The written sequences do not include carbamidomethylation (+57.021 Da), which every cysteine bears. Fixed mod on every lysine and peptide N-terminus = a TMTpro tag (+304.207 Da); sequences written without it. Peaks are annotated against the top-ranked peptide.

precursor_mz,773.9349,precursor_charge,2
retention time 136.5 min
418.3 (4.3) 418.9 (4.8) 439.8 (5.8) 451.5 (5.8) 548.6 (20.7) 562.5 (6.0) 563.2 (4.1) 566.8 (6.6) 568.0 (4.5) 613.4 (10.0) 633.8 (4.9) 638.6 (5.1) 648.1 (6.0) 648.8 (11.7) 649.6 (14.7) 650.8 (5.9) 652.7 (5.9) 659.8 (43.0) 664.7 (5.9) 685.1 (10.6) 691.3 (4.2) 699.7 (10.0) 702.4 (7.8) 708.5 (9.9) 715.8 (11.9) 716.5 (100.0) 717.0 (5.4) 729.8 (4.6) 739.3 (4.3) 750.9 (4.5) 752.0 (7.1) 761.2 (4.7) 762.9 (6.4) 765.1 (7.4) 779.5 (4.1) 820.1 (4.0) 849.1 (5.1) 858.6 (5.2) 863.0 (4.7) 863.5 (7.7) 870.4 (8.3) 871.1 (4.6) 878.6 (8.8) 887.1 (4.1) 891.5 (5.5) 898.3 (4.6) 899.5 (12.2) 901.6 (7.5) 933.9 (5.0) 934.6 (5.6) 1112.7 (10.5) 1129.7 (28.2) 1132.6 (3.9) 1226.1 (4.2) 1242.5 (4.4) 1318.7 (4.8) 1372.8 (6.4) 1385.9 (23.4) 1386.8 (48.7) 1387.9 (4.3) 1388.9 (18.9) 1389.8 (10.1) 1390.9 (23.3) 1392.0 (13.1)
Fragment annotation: 765.1 [p-H2O^2]; 779.5 [b4]; 878.6 [b5]; 899.5 [y7]; 1112.7 [b7]; 1129.7 [y9]; 1372.8 [b9]
Candidates, best first:
- ITEMVYAIFR	0.90
Mods: only the fixed ones
Formula: C66[13C]7H116N14[15N]2O18S
Calculated monoisotopic mass: 1545.8550 Da
Error: +0.2 ppm
Share of listed intensity explained: 11%
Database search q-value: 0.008
Source protein: Lipopolysaccharide-responsive and beige-like anchor protein (Lrba, Q9ESE1)
Species: Mus musculus
Neutral mass: 1545.855 Da
Stretches of unproven order: T2-E3, Y6-A7, I8-F9

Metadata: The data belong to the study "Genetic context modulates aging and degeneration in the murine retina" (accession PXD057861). Source species: Mus musculus. Proteomics part of a multi-omics study of retinal aging across nine genetically diverse mouse strains (C57BL/6J, 129S1/SvImJ, NZO/HlLtJ, WSB/EiJ, CAST/EiJ, PWK/PhJ, NOD/ShiLtJ, A/J, BALB/cJ) at 4, 12 and 18+ months in both sexes. Retinal samples were randomized into TMTpro 16-plex multiplexes with a pooled carrier channel, so each run mixes strains and ages. Protease for the digest: trypsin. Fragment spectra were generated by CID and measured on Orbitrap Eclipse. The fragment scans are low resolution (about ±0.5 m/z).